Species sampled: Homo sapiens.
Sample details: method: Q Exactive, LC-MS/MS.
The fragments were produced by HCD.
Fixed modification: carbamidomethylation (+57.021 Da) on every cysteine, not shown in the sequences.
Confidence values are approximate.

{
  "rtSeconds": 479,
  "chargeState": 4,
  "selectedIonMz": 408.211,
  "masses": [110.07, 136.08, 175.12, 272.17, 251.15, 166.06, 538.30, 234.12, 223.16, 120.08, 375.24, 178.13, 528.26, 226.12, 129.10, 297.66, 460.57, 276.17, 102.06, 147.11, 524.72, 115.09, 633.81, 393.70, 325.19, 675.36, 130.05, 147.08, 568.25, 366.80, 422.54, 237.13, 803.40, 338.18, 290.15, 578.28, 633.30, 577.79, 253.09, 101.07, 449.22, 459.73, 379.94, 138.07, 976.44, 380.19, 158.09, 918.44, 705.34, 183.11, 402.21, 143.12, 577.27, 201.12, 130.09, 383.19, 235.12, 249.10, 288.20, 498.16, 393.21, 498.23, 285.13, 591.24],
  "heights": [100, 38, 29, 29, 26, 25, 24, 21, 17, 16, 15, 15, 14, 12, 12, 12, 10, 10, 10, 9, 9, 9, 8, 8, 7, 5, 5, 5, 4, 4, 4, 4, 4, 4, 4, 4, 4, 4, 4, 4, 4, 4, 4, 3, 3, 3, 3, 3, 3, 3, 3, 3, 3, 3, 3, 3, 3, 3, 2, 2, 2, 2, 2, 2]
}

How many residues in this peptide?
The peptide has 13 residues.

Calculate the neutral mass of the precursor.
M = (m/z − 1.00728) × 4 = 1628.815 Da.

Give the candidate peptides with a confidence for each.
LHPQVHDQHYVTR - 99%

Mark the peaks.
101.07 -> imm(Q), 110.07 -> imm(H), 136.08 -> imm(Y), 158.09 -> y1-NH3, 175.12 -> y1, 183.11 -> int VT-H2O, 201.12 -> int VT, 223.16 -> a2, 226.12 -> int PQ, 235.12 -> int HP, 237.13 -> int VH, 251.15 -> b2, 253.09 -> int HD, 276.17 -> y2, 325.19 -> int PQV, 338.18 -> y5 2+, 375.24 -> y3, 379.94 -> y12 4+, 393.21 -> y6-H2O 2+, 393.70 -> y6-NH3 2+, 402.21 -> y6 2+, 459.73 -> y7 2+, 460.57 -> y11 3+, 528.26 -> y8 2+, 538.30 -> y4, 577.27 -> int PQVHD, 577.79 -> y9 2+, 633.30 -> y10-NH3 2+, 675.36 -> y5, 803.40 -> y6, 918.44 -> y7